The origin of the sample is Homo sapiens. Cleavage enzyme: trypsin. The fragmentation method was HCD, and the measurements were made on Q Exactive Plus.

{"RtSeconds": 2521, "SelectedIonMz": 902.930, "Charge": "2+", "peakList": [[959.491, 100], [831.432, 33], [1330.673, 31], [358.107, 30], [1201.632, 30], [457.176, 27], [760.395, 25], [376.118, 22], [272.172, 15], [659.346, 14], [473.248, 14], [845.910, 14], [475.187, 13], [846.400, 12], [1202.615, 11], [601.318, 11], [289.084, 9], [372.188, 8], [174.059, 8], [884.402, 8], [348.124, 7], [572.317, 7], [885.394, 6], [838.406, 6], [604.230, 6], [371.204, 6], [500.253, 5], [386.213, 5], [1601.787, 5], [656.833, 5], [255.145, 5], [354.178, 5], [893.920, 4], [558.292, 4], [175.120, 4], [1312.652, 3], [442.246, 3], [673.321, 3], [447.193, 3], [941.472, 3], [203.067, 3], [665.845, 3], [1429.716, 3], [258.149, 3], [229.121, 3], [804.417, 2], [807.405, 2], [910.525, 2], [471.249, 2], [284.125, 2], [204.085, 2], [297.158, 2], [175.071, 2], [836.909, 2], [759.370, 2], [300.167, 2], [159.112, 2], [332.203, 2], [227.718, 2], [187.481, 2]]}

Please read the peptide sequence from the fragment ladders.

For precursor m/z 902.930 and charge 2+: neutral mass 1803.845 Da.

The y-ion series, read from the C-terminus, with a start of 19.018 (water plus a proton):
y1 175.120: +156.102 = R
y2 272.172: +97.052 = P
y3 386.213: +114.041 = N
y4 473.248: +87.035 = S
y5 572.317: +99.069 = V
y6 659.346: +87.029 = S
y7 760.395: +101.049 = T
y8 831.432: +71.037 = A
y ion 959.491: +128.059 = tentatively Q, or A + G, order unknown
y ion 1201.632: +242.141 = tentatively E + L/I, or K + N, order unknown
y ion 1330.673: +129.041 = E
Remaining mass between the last y ion and MH+: 474.18 = a stretch of undetermined residues

With a proton (1.007) as the starting point, the b ladder from the N-terminus reads:
b1 174.059: +173.052 = M with the terminal +42.01
b2 289.084: +115.025 = D
b3 376.118: +87.034 = S
b4 475.187: +99.069 = V
b5 604.230: +129.043 = E

Combined: (ac)-MDSVE[242.141][128.059]ATSVSNPR. These steps give only the mass of each gap.

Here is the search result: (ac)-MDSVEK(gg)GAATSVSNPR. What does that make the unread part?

The gap of 242.141 is K(gg), calculated 242.138.
The gap of 128.059 is GA, calculated 128.059.
Total: 1803.842 Da calculated, 1803.845 Da from the precursor.

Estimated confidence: very high, 99%
Peaks accounted for:
* 174.059 = b_1
* 175.071 = internal-DS-28
* 175.120 = y_1
* 203.067 = internal-DS
* 229.121 = internal-VE
* 255.145 = y_2-17
* 272.172 = y_2
* 289.084 = b_2
* 300.167 = internal-K(gg)G
* 348.124 = a_3
* 354.178 = internal-EK(gg)-18
* 358.107 = b_3-18
* 371.204 = internal-K(gg)GA
* 372.188 = internal-EK(gg)
* 376.118 = b_3
* 386.213 = y_3
* 447.193 = a_4
* 457.176 = b_4-18
* 471.249 = y_10-18^2
* 473.248 = y_4
* 475.187 = b_4
* 558.292 = internal-SVEK(gg)
* 572.317 = y_5
* 601.318 = y_11^2
* 604.230 = b_5
* 656.833 = y_12-18^2
* 659.346 = y_6
* 665.845 = y_12^2
* 760.395 = y_7
* 807.405 = y_15-18^2
* 831.432 = y_8
* 893.920 = precursor-18^2
* 941.472 = y_10-18
* 959.491 = y_10
* 1201.632 = y_11
* 1312.652 = y_12-18
* 1330.673 = y_12